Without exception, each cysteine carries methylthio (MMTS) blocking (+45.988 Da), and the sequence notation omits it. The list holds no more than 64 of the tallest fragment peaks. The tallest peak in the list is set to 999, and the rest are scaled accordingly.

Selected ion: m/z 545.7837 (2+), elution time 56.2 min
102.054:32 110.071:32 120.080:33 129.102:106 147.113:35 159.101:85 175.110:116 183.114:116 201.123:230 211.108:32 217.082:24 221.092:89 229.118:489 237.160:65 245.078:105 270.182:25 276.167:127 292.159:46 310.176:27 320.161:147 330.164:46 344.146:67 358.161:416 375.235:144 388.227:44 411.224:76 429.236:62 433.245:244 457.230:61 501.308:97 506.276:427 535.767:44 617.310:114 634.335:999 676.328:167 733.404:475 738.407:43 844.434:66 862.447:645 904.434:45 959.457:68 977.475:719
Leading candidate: LDEVQMVTR, probability 99%
Calculated mass: 1089.5488 Da
Mass error: +3.7 ppm
Bond coverage: 7 of 8
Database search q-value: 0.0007
From protein: Small nuclear ribonucleoprotein Sm D3 (POCTA_138.1.T1060144, A0A8S1X164)
Protein positions: 43-51
Measured neutral mass: 1089.553 Da
Residues whose order the peaks leave open: T8-R9
Ion assignments:
102.054 32 immonium E
110.071 32 n/a
120.080 33 n/a
129.102 106 n/a
147.113 35 n/a
159.101 85 n/a
175.110 116 n/a
183.114 116 n/a
201.123 230 a2
211.108 32 b2-H2O
217.082 24 int(DE-CO)
221.092 89 n/a
229.118 489 b2
237.160 65 n/a
245.078 105 int(DE)
270.182 25 n/a
276.167 127 y2
292.159 46 n/a
310.176 27 n/a
320.161 147 n/a
330.164 46 a3
344.146 67 int(DEV)
358.161 416 b3
375.235 144 y3
388.227 44 n/a
411.224 76 n/a
429.236 62 a4
433.245 244 n/a
457.230 61 b4
501.308 97 n/a
506.276 427 y4
535.767 44 n/a
617.310 114 y5-NH3
634.335 999 y5
676.328 167 n/a
733.404 475 y6
738.407 43 n/a
844.434 66 y7-H2O
862.447 645 y7
904.434 45 n/a
959.457 68 y8-H2O
977.475 719 y8

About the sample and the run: Enzyme: trypsin. Spectrometer: LTQ Orbitrap Elite.